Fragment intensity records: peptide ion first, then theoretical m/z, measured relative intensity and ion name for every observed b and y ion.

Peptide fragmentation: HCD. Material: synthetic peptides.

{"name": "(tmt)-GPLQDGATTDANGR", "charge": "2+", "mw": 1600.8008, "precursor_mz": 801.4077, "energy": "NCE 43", "peakList": [[175.119, 17, "y1"], [232.140, 8, "y2"], [287.192, 34, "b1"], [346.183, 5, "y3"], [384.244, 6, "b2"], [417.220, 100, "y4"], [497.328, 22, "b3"], [532.247, 8, "y5"], [625.387, 12, "b4"], [633.295, 5, "y6"], [734.343, 4, "y7"], [740.414, 25, "b5"], [797.435, 13, "b6"], [805.380, 3, "y8"], [862.401, 50, "y9"], [868.473, 11, "b7"], [969.520, 3, "b8"], [977.428, 6, "y10"], [1105.487, 3, "y11"], [1185.595, 8, "b10"], [1218.571, 2, "y12"], [1315.624, 4, "y13"]]}

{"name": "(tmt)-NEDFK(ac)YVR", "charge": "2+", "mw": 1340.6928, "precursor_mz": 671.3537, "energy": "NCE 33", "peakList": [[175.119, 100, "y1"], [274.187, 8, "y2"], [344.213, 21, "b1"], [437.251, 8, "y3"], [453.232, 21, "b5^2+"], [473.256, 20, "b2"], [534.764, 3, "b6^2+"], [588.283, 97, "b3"], [607.356, 7, "y4"], [735.351, 15, "b4"], [754.425, 74, "y5"], [869.452, 12, "y6"], [905.457, 40, "b5"], [998.494, 8, "y7"], [1068.520, 25, "b6"], [1167.588, 16, "b7"]]}

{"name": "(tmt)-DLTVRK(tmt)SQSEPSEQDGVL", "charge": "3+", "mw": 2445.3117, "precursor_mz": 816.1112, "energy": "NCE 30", "peakList": [[132.102, 19, "y1"], [231.170, 19, "y2"], [345.197, 43, "b1"], [629.898, 5, "b7^2+"], [693.927, 10, "b8^2+"], [737.443, 10, "b9^2+"], [801.964, 90, "b10^2+"], [816.918, 24, "y13^2+"], [844.405, 14, "y8"], [850.491, 5, "b11^2+"], [894.007, 14, "b12^2+"], [958.528, 48, "b13^2+"], [1022.557, 29, "b14^2+"], [1051.568, 14, "y17^2+"], [1080.071, 52, "b15^2+"], [1108.582, 100, "b16^2+"], [1158.116, 10, "b17^2+"]]}